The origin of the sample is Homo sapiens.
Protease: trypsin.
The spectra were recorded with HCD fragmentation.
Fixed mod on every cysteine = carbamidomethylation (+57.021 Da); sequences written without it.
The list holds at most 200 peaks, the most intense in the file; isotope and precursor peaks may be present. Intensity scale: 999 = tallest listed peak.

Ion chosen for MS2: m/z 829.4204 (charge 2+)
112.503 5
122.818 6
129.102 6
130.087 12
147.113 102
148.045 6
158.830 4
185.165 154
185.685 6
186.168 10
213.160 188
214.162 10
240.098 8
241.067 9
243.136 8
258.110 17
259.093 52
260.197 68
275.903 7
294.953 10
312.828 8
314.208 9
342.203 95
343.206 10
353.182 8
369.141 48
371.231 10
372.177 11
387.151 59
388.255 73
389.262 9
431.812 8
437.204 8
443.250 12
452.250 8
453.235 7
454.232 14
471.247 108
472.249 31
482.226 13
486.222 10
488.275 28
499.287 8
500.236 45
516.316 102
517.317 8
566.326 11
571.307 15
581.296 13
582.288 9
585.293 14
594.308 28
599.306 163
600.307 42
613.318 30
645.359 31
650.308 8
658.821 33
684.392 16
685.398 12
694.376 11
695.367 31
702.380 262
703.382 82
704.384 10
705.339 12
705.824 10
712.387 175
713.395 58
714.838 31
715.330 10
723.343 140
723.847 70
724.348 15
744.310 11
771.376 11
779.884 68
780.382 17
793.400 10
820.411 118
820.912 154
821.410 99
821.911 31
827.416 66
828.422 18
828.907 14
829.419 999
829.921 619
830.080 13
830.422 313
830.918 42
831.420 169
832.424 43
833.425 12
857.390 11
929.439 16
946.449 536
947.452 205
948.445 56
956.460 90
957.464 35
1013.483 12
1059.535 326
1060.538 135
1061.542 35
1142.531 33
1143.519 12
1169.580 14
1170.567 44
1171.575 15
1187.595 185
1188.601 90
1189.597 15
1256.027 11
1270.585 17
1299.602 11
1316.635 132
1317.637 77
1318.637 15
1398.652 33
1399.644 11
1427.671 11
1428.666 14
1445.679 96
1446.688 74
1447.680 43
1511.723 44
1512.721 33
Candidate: VLEEQIN[+0.9840]EGEQQLK - 99%
Mods: deamidation on N7 | Theoretical neutral mass: 1656.8206 Da | Precursor error: +3.4 ppm | Explained intensity: 92% | Cleavages seen: 13 of 13 | Protein: Sorting nexin-4 (SNX4, O95219) | Position in protein: 377-390 | Precursor neutral mass: 1656.826 Da | Order not shown by the fragments: none
Identified fragments: 829.419 = parent^2; 829.921 = parent^2 isotope; 946.449 = y(8); 1059.535 = y(9); 830.422 = parent^2 2nd isotope; 702.380 = y(6); 947.452 = y(8) isotope; 213.160 = b(2); 1187.595 = y(10); 712.387 = b(6); 599.306 = b(5); 185.165 = a(2); 820.912 = parent-17^2; 723.343 = y(12)^2; 1060.538 = y(9) isotope; 1316.635 = y(11); 820.411 = parent-18^2; 471.247 = b(4); 147.113 = y(1); 516.316 = y(4); 821.410 = parent-17^2 isotope; 1445.679 = y(12); 342.203 = b(3); 1188.601 = y(10) isotope; 956.460 = b(8); 703.382 = y(6) isotope; 1317.637 = y(11) isotope; 1446.688 = y(12) isotope; 388.255 = y(3); 723.847 = y(12)^2 isotope; 260.197 = y(2); 779.884 = y(13)^2; 827.416 = b(7); 387.151 = int EEQ; 713.395 = b(6) isotope; 259.093 = int EE; 369.141 = int EEQ-18; 500.236 = int LEEQ; 1170.567 = y(10)-17; 1511.723 = b(13); 1447.680 = y(12) 2nd isotope; 600.307 = b(5) isotope; 830.918 = parent^2 3rd isotope; 957.464 = b(8) isotope; 1061.542 = y(9) 2nd isotope; 1512.721 = b(13) isotope; 1398.652 = b(12); 658.821 = y(11)^2; 1142.531 = b(10); 645.359 = y(5); 695.367 = b(6)-17; 472.249 = b(4) isotope; 821.911 = parent-17^2 2nd isotope; 828.422 = b(7) isotope; 780.382 = y(13)^2 isotope; 1270.585 = b(11); 258.110 = int EQ; 684.392 = a(6); 1189.597 = y(10) 2nd isotope; 1318.637 = y(11) 2nd isotope; 571.307 = a(5); 1171.575 = y(10)-17 isotope; 724.348 = y(12)^2 2nd isotope; 1428.666 = y(12)-18 isotope; 585.293 = y(10)-18^2; 1169.580 = y(10)-18; 581.296 = b(5)-18; 130.087 = y(1)-17; 1013.483 = b(9); 685.398 = a(6) isotope; 443.250 = a(4); 1299.602 = y(11)-17; 1427.671 = y(12)-18; 694.376 = b(6)-18; 771.376 = y(13)-17^2; 1399.644 = b(12) isotope; 372.177 = int LEE; 486.222 = int EQIN[+0.9840]; 343.206 = b(3) isotope; 704.384 = y(6) 2nd isotope; 371.231 = y(3)-17; 214.162 = b(2) isotope; 186.168 = a(2) isotope; 314.208 = a(3); 389.262 = y(3) isotope; 240.098 = int EQ-18; 499.287 = y(4)-17; 650.308 = y(11)-17^2; 243.136 = int LE; 517.317 = y(4) isotope; 453.235 = b(4)-18; 129.102 = y(1)-18